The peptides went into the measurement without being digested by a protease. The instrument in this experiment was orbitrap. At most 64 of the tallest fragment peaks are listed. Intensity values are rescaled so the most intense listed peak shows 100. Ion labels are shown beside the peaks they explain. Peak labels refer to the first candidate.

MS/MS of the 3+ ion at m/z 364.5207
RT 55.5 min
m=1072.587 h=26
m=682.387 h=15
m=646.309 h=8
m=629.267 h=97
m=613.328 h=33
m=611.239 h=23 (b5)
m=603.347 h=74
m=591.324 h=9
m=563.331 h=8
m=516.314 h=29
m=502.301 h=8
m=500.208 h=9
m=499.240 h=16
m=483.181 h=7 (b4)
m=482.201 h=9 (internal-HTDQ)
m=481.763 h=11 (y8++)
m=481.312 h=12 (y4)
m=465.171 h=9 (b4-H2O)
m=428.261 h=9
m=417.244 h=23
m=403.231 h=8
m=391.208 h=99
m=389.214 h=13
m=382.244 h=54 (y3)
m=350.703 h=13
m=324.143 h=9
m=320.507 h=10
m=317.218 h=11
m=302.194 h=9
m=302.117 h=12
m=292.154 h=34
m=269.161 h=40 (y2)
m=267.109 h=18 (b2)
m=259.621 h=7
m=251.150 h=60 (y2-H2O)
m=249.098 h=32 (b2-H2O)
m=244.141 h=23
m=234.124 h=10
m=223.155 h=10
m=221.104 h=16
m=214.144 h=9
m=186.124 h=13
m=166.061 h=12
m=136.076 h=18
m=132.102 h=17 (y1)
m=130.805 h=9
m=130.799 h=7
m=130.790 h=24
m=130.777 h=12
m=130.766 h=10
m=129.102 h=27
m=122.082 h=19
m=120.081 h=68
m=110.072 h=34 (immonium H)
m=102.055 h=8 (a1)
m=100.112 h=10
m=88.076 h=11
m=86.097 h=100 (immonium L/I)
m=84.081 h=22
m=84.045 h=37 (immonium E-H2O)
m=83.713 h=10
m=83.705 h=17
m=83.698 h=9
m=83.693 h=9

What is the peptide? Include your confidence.
EHTDQVLHL, near certain

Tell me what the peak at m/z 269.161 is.
Ion: y2. m/z: 269.161. Corresponds to the last 2 residues (HL), charge 1+.

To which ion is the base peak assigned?
The ion immonium L/I accounts for m/z 86.097: the immonium ion of leucine or isoleucine.

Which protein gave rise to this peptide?
F-box/WD repeat-containing protein 5 (FBXW5, Q969U6), residues 90 to 98.